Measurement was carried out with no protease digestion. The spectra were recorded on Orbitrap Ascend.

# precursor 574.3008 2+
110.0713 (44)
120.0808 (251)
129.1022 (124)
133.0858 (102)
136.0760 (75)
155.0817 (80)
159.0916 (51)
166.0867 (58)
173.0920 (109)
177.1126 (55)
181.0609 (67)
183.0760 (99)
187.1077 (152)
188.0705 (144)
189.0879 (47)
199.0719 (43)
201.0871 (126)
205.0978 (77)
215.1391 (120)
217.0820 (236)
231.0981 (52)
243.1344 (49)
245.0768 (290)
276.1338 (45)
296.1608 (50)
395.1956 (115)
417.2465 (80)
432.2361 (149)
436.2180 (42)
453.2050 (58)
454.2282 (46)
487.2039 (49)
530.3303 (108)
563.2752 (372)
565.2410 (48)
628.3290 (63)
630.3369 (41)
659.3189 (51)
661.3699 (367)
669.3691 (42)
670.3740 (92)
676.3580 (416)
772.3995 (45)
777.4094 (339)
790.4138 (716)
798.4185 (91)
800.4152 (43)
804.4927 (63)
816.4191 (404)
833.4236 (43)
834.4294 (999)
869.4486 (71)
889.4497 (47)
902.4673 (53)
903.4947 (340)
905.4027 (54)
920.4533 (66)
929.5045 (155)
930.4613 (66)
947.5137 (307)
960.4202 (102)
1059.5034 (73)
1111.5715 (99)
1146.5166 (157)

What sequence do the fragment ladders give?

Precursor m/z 574.3008, charge 2+, neutral mass 1146.587 Da.

y ladder as read from the C-terminus, with water plus a proton (19.018) as the base:
y1 205.0978: +186.0800 = W
y2 276.1338: +71.0360 = A
y3 432.2361: +156.1023 = R
y4 563.2752: +131.0391 = M
y5 676.3580: +113.0828 = L/I
y6 777.4094: +101.0514 = T
y7 834.4294: +57.0200 = G
y8 947.5137: +113.0843 = L/I
Remainder from the last y ion to MH+: 200.08 = a gap (could be A + E, or C + P, in either order)

Combined: [gap 200.08]LGTLMRAW. These steps give only the mass of each gap. Read L as L or I.

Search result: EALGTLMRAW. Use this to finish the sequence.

200.08 = EA (calculated 200.080)
Total: 1146.586 Da calculated, 1146.587 Da from the precursor.

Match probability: 99%
Matched peaks: 205.0978 (y1), 276.1338 (y2), 432.2361 (y3), 563.2752 (y4), 676.3580 (y5), 777.4094 (y6), 834.4294 (y7), 947.5137 (y8), 201.0871 (b2), 816.4191 (y7-H2O), 929.5045 (y8-H2O), 183.0760 (b2-H2O), 296.1608 (b3-H2O), 454.2282 (b5-H2O), 173.0920 (a2), 215.1391 (int(TL)), 159.0916 (immonium W)
Looks chimeric with: DEIEMLERL, charge 2, m/z 574.29; its peaks: 245.0768 (b2), 417.2465 (y3), 487.2039 (b4), 530.3303 (y4), 661.3699 (y5), 790.4138 (y6), 903.4947 (y7)